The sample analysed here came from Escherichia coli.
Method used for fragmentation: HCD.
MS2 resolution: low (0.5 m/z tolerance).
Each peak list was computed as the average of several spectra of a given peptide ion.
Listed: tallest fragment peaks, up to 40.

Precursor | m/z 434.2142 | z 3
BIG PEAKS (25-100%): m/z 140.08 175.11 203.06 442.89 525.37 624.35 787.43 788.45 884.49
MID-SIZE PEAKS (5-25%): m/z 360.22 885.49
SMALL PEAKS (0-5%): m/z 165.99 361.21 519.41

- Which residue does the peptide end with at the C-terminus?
  Arginine, R.

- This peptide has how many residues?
  Its length is 11 residues.

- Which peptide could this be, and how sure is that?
  TEDAPYVHNVR (99%)

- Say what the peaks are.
  175.11 = y1 | 525.37 = y4 | 624.35 = y5 | 787.43 = y6 | 884.49 = y7 | 442.89 = y7++ | 203.06 = a2 | 788.45 = y6 M+1 | 885.49 = y7 M+1

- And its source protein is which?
  Low affinity potassium transport system protein Kup (kup, P63183), residues 512 to 522.

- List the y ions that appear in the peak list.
  y1, y4, y5, y6 and y7.